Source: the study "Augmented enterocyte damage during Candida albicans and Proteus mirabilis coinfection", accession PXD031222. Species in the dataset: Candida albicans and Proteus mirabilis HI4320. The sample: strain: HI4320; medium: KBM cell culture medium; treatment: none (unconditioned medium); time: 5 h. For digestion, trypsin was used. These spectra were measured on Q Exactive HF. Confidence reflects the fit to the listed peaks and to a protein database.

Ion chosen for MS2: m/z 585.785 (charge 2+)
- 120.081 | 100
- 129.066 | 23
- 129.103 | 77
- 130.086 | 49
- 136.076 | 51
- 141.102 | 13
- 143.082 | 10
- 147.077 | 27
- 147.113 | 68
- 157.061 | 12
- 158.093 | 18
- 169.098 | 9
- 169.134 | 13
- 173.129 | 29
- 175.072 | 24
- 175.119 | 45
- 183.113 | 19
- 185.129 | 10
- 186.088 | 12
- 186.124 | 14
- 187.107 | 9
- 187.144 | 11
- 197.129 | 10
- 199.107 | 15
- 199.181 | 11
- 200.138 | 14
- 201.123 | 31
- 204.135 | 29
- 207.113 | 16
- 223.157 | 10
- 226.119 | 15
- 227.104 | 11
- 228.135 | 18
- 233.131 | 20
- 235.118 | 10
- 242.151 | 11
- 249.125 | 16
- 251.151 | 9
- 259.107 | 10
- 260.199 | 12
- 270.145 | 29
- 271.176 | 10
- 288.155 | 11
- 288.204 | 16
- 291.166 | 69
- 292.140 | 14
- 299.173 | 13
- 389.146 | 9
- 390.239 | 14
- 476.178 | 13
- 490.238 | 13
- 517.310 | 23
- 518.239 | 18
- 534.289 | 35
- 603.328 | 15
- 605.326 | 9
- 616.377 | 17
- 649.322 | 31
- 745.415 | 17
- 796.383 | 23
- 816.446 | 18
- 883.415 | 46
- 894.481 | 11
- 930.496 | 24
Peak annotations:
mz,ion
120.081,immonium F
129.103,y1-18
130.086,y1-17
147.077,a2
147.113,y1
157.061,b2-18
173.129,internal SL-28
175.072,b2
183.113,internal SL-18
186.124,y2-18
187.107,y2-17
201.123,internal SL
204.135,y2
270.145,b3-18
288.155,b3
291.166,y3
390.239,y4
490.238,y10-17^2+
534.289,y6
649.322,y7
796.383,y8
883.415,y9
Suggested sequence: SSLSFDGSVSGK, probability 99%
Intensity explained: 54%; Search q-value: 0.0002; Organism: Proteus mirabilis; Precursor neutral mass: 1169.555 Da